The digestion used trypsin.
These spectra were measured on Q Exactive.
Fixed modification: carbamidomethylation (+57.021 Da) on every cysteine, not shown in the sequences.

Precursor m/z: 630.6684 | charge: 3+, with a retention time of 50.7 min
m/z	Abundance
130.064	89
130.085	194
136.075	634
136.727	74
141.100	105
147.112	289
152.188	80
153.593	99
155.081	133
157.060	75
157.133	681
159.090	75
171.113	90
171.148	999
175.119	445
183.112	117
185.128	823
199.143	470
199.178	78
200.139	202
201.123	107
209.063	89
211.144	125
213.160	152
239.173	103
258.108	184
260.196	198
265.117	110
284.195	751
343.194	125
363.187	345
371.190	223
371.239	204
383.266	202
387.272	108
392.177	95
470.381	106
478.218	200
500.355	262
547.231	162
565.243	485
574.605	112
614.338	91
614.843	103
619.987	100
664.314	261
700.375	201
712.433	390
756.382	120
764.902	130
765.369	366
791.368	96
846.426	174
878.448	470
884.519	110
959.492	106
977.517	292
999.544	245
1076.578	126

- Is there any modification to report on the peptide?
  No, nothing to report.

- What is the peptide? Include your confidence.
  VVYEGGGTKDATPDLLVR 99%

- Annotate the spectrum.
  136.075	immonium Y
171.148	a2
175.119	y1
199.143	b2
387.272	y3
500.355	y4
614.843	y11++
700.375	y14++
712.433	y6
756.382	y15-NH3++
764.902	y15++
846.426	y16++
884.519	y8
999.544	y9

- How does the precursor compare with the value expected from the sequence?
  Calc. m/z 630.6704, error -3.2 ppm.